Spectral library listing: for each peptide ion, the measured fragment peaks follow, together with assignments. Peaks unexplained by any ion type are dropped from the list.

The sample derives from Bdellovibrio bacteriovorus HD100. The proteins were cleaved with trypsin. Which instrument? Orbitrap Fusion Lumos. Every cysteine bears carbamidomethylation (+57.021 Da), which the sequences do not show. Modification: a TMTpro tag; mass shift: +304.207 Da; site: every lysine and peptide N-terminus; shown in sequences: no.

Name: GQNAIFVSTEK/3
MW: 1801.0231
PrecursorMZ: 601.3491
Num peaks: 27
120.081 22 imm F
219.149 8 FV-CO internal
233.164 2 IF-CO internal
247.144 3 FV internal
261.159 2 IF internal
281.680 2 y2-H2O(2+)
305.214 7 intact tag
362.235 4 b1
434.256 9 y5(2+)
451.320 52 y1
462.299 1 a2
490.294 17 b2
562.352 4 y2-H2O
580.362 28 y2
587.310 1 b3-NH3
604.337 43 b3
647.380 11 a4
675.374 100 b4
681.410 18 y3
750.433 3 y4-H2O
760.461 7 a5
768.435 36 y4
788.458 56 b5
867.510 10 y5
907.527 2 a6
935.526 17 b6
1014.578 8 y6
Confidence in the match: 0.99

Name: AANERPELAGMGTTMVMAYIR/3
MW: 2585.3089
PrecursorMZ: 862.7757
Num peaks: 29
175.118 94 y1
271.176 31 y2-NH3
305.213 17 intact tag
376.250 35 b1
423.739 65 b5(2+)
447.287 19 b2
522.301 30 y4
536.787 28 b7(2+)
561.331 21 b3
628.850 21 b9(2+)
653.338 30 y5
690.368 26 b4
829.445 50 b5-NH3
843.424 45 b14-H2O(2+)
852.434 53 b14(2+)
908.947 22 b15-H2O(2+)
917.954 58 b15(2+)
918.458 88 b15(2+)+i
948.974 35 y17(2+)
967.491 100 b16(2+)
1068.527 31 b18(2+)
1069.029 62 b18(2+)+i
1142.567 40 y10
1330.627 28 y12
1331.627 30 y12+i
1401.672 23 y13
1514.751 29 y14
1740.846 53 y16
1741.840 80 y16+i
Confidence in the match: 0.99

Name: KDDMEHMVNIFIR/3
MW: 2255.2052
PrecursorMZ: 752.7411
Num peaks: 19
175.118 59 y1
305.213 30 intact tag
426.773 23 b2(2+)
484.288 87 b3(2+)
515.285 27 y8(2+)
605.320 80 b5-H2O(2+)
614.329 81 b5(2+)
682.855 71 b6(2+)
746.734 29 precursor-H2O(3+)
748.380 36 b7(2+)
854.931 43 b9(2+)
892.507 65 y7
911.477 28 b10(2+)
976.502 22 b11-NH3(2+)
1029.563 82 y8
1158.610 26 y9
1289.643 100 y10
1404.671 64 y11
1519.700 49 y12
Confidence in the match: 0.99

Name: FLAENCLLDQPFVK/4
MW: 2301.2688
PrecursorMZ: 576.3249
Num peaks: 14
120.080 19 imm F
217.133 18 PF-CO internal
245.127 12 PF internal
305.214 20 intact tag
397.758 12 y4(2+)
451.320 100 y1
452.283 41 b1
550.384 49 y2
565.366 54 b2
636.403 74 b3
697.455 11 y3
765.444 53 b4
794.510 24 y4
879.487 19 b5
Confidence in the match: 0.99

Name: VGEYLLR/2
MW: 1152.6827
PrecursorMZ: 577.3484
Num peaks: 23
175.119 79 y1
271.176 20 y2-NH3
288.202 14 y2
305.215 11 intact tag
332.123 3 GEY-H2O internal
350.134 19 GEY internal
376.287 10 a1
384.260 10 y3-NH3
401.287 9 y3
404.283 32 b1
461.304 8 b2
463.218 13 GEYL internal
562.352 13 a3
564.349 66 y4
568.340 5 precursor-H2O(2+)
590.345 67 b3
693.389 5 y5
725.412 21 a4
733.387 4 y6-NH3
750.412 33 y6
753.409 100 b4
838.496 11 a5
866.492 59 b5
Confidence in the match: 0.99